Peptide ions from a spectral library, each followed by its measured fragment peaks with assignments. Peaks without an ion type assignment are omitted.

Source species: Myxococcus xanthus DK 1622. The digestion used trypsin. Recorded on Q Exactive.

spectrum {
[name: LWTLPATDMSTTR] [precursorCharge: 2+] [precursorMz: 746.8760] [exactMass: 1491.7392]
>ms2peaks
159.092 72 immonium W
175.119 70 y1+
215.139 39 internal TL
272.178 159 a2+
300.171 354 b2+
383.208 335 b3-H2O+
385.173 22 internal PATD
401.219 226 b3+
481.223 50 y9-H2O++
490.227 92 y9++
496.291 51 b4-H2O+
595.287 164 y5+
811.353 54 y7+
882.395 56 y8+
962.416 23 y9-NH3+
979.450 1000 y9+
1092.532 104 y10+
1193.585 284 y11+
}
Estimated confidence: confident

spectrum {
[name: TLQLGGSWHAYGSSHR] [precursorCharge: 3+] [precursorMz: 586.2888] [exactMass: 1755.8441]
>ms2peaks
136.076 97 immonium Y
159.092 81 immonium W
175.119 210 y1+
187.144 1000 a2+
197.129 130 b2-H2O+
215.139 231 b2+
228.134 63 internal LGG
343.198 120 b3+
457.715 167 y8++
543.263 178 y5+
622.779 61 y11++
651.292 438 y12++
706.326 248 y6+
707.834 288 y13++
762.860 137 y14-H2O++
763.352 312 y14-NH3++
771.859 61 y14++
777.363 342 y7+
914.423 194 y8+
}
Estimated confidence: confident

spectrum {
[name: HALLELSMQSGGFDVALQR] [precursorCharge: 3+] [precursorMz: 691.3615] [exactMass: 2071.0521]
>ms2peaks
143.118 333 internal VA-CO
171.113 300 internal VA
173.128 334 internal LS-CO
175.119 938 y1+
201.123 367 internal LS
209.103 320 b2+
242.150 345 internal LQ
487.300 712 y4+
564.316 684 b5+
586.368 684 y5+
677.404 564 b6+
701.394 719 y6+
746.423 608 b7-H2O+
764.435 784 b7+
848.463 298 y7+
905.485 392 y8+
962.506 938 y9+
1049.538 1000 y10+
}
Estimated confidence: confident

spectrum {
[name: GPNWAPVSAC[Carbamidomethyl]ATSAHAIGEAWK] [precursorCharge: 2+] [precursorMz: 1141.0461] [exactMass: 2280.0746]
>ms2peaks
159.092 59 immonium W
212.103 116 internal PN
269.124 197 b3+
333.192 76 y2+
404.230 92 y3+
427.209 216 a4+
438.178 66 b4-NH3+
455.203 149 b4+
498.247 315 a5+
509.215 561 b5-NH3+
526.241 338 b5+
590.291 204 y5+
703.376 73 y6+
722.361 51 b7+
774.420 111 y7+
878.429 150 y17++
911.473 128 y8+
1069.539 82 y10+
1170.586 101 y11+
1241.619 65 y12+
1352.611 76 b14-H2O+
1401.657 124 y13+
1472.685 99 y14+
1559.727 182 y15+
1737.833 61 y17-H2O+
1755.850 1000 y17+
1826.889 132 y18+
}
Estimated confidence: confident

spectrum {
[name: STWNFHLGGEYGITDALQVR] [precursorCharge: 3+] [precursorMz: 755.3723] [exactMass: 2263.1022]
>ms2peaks
159.092 383 immonium W
161.092 101 a2+
175.119 174 y1+
189.087 143 b2+
402.247 187 y3+
515.330 216 y4+
586.367 520 y5+
701.395 419 y6+
773.335 48 b6+
802.442 1000 y7+
886.423 107 b7+
915.517 114 y8+
972.553 251 y9+
1129.502 201 b10+
1349.590 242 b12+
1378.699 107 y13+
}
Estimated confidence: confident